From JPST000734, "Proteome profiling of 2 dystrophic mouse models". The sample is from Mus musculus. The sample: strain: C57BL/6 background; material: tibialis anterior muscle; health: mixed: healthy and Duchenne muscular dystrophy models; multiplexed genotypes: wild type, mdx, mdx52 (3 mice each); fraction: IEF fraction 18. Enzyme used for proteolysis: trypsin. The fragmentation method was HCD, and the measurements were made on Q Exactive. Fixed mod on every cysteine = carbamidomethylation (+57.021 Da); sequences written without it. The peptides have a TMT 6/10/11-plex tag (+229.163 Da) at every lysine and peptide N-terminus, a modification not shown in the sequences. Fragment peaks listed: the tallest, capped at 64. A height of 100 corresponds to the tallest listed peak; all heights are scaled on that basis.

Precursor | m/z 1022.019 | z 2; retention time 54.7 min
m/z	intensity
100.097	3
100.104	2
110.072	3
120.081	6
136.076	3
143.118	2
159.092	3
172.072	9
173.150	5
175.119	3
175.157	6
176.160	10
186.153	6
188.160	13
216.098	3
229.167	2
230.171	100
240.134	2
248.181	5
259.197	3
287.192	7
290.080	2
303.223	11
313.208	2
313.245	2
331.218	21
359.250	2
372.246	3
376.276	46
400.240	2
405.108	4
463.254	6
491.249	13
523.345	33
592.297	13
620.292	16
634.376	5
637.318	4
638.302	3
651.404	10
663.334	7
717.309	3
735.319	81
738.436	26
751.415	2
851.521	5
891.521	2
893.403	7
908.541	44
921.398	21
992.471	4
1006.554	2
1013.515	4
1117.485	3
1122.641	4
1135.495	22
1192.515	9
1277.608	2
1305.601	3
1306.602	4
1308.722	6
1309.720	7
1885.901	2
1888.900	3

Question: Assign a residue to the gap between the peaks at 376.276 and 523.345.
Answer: A difference of 147.069 is observed; it matches phenylalanine (F), residue mass 147.068.

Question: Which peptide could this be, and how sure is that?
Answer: TCEDWVDGISQFK, very strong

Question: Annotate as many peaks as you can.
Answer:
immonium F	120.081
immonium W	159.092
SQ internal	216.098
tag ion	230.171
CE internal	290.080
a(1)	303.223
b(1)	331.218
y(1)-17	359.250
y(1)	376.276
CED internal	405.108
a(2)	463.254
b(2)	491.249
y(2)	523.345
a(3)	592.297
b(3)	620.292
y(3)-17	634.376
y(3)	651.404
b(4)-18	717.309
b(4)	735.319
y(4)	738.436
y(5)	851.521
y(6)-17	891.521
a(5)	893.403
y(6)	908.541
b(5)	921.398
b(7)-18	1117.485
y(8)	1122.641
b(7)	1135.495
b(8)	1192.515
a(9)	1277.608
b(9)	1305.601
b(9) 13C	1306.602
y(9)	1308.722
y(9) 13C	1309.720

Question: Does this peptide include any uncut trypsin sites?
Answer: Missed sites: 0.